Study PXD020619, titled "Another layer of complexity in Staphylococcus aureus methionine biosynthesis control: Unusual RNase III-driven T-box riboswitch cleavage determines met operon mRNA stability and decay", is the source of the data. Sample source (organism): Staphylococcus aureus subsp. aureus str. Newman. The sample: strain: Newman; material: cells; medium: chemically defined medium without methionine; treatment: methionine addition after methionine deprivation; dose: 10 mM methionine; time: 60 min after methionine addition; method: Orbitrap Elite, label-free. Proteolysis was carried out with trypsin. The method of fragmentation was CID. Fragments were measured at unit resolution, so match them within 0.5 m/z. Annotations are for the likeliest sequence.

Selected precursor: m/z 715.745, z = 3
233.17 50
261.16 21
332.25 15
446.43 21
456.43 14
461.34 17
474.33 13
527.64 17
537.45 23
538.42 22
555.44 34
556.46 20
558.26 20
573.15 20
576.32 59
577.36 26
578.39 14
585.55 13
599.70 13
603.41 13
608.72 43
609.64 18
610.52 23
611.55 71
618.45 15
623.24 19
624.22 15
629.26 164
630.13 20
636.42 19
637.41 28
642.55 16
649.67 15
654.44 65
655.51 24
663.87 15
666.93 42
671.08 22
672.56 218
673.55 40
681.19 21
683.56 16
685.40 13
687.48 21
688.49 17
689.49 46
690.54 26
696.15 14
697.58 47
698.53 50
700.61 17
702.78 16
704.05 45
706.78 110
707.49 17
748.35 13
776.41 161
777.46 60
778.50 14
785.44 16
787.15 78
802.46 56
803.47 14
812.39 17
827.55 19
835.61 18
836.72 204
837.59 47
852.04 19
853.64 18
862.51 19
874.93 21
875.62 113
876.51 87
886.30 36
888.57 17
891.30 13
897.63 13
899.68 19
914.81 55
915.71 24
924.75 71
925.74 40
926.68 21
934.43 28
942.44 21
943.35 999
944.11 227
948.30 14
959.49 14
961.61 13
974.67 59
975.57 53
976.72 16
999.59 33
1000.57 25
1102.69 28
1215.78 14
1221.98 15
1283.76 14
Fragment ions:
m/z 233.17: a2+
m/z 261.16: b2+
m/z 555.44: b6-H2O+
m/z 629.26: y7+ or y19+++
m/z 672.56: y13++
m/z 687.48: b7+
m/z 787.15: y15++
m/z 802.46: b8+
m/z 803.47: b8+ iso1
m/z 836.72: y16++
m/z 886.30: y17++
m/z 914.81: y18++
m/z 924.75: y10+
m/z 925.74: y10+ iso1
m/z 943.35: y19++
m/z 999.59: y20++
Call: FIGGVVNDPH(cam)KPVVAILGGAK
Estimated probability: 45%
Not ruled out: FIGGVVNDPHK(cam)PVVAILGGAK - 30%; something unlisted - 25%
The doubt is over which residue is modified.